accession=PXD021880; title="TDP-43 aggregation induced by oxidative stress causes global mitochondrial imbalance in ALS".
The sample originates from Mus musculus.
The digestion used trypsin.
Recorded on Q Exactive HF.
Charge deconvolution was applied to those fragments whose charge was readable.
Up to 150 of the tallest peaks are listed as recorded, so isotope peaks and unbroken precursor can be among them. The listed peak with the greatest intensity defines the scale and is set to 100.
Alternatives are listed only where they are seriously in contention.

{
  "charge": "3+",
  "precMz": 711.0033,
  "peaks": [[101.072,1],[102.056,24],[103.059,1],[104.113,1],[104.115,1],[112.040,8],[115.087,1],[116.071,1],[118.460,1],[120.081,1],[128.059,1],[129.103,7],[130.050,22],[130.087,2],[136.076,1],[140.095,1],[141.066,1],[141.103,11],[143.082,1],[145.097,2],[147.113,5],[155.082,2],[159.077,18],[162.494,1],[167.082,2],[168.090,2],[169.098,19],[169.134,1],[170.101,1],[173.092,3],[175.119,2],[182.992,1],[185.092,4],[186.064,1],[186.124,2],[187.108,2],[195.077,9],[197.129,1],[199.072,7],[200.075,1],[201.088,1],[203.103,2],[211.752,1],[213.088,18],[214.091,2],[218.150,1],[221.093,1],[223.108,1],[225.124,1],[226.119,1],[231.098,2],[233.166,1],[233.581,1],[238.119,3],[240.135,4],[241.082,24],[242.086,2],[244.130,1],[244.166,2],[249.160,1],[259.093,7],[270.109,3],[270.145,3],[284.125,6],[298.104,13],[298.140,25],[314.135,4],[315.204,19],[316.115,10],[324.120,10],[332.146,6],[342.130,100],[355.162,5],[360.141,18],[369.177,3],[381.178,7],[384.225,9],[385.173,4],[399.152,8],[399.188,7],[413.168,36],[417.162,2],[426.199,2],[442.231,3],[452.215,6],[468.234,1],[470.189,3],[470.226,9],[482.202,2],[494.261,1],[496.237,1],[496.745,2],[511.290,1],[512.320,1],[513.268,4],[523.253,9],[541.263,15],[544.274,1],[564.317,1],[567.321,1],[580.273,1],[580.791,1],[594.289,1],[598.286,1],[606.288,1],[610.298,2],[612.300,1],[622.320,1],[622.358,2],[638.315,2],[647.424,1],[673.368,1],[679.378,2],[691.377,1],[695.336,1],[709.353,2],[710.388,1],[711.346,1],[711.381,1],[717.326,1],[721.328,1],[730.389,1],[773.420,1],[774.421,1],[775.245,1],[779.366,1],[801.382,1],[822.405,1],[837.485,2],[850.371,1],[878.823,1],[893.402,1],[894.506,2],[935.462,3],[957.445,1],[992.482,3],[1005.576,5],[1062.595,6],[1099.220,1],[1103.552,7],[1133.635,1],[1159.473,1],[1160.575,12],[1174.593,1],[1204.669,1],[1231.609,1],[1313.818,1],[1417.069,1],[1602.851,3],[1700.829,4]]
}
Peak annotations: y1 +R at 175.119, y11++ at 610.298, b2 +EA at 201.088, b3 +P at 298.140, b4 +A at 369.177, b5 +G at 426.199, y20-NH3++ at 957.445, y21-H2O++ at 992.482, a1 at 102.056, a2 at 173.092, a3 at 270.145, imm. Y at 136.076, a1 isotope at 103.059
Interpretation: EAPAGGSGDGLSSPSPLEYSPR, 60%
Observed mass: 2129.988 Da